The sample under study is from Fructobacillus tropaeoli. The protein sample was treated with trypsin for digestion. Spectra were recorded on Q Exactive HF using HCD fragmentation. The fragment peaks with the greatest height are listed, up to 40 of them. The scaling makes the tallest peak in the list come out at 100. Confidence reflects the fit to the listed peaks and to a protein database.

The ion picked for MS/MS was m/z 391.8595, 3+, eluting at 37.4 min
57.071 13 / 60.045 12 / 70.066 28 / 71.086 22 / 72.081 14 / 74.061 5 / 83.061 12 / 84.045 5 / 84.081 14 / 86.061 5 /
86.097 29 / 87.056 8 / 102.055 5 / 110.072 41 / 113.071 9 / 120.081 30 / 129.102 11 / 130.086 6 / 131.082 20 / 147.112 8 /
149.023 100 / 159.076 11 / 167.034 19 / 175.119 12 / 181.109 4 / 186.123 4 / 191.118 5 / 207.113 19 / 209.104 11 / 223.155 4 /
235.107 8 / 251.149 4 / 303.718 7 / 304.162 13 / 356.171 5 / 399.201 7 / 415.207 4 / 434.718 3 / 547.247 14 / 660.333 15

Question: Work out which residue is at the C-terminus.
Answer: It is arginine (R).

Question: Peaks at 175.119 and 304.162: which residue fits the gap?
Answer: A residue mass of 129.043, that of glutamate (E), matches the observed gap of 129.043.

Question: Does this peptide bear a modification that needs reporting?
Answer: Negative.

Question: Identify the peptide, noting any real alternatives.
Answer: ASFAHLNEER
Confidence in the match: secure

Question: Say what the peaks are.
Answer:
- 175.119: y1
- 304.162: y2
- 547.247: y4
- 660.333: y5
- 399.201: y6++
- 434.718: y7++
- 159.076: b2
- 131.082: a2
- 356.171: internal-FAH
- 60.045: imm S
- 84.045: imm E-H2O
- 86.097: imm L/I
- 87.056: imm N
- 102.055: imm E
- 110.072: imm H
- 120.081: imm F

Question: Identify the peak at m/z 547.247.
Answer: m/z 547.247 is identified as y4, representing the last 4 residues (NEER), charge 1+.

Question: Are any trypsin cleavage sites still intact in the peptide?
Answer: None were missed.